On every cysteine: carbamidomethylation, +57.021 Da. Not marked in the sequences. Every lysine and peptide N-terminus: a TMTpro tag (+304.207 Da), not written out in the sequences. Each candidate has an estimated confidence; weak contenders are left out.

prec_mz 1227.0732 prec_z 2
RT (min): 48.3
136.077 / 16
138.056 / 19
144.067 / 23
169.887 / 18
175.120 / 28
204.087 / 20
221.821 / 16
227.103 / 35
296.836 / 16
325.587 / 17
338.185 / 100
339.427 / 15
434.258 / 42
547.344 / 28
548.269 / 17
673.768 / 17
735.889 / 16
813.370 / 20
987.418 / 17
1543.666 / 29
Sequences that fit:
1) ELFTDCGPLESSSLCDYR - 0.90
Chemical formula: C98[13C]7H162N24[15N]2O37S2
Calculated monoisotopic mass: 2452.1211 Da
Mass error: +4.4 ppm
Cleavages seen: 7 of 17
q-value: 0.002
Protein: H(+)/Cl(-) exchange transporter 3 (Clcn3, P51791)
Observed mass: 2452.132 Da
Fragment assignments: 136.077 Imm-Y, 175.120 y1, 338.185 y2, 434.258 b1, 547.344 b2, 813.370 y6, 987.418 y8, 1543.666 y13

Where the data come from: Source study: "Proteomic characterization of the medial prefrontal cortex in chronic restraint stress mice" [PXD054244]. The sample derives from Mus musculus. The sample: material: medial prefrontal cortex. Digest: trypsin. Data acquired on Orbitrap Fusion Lumos.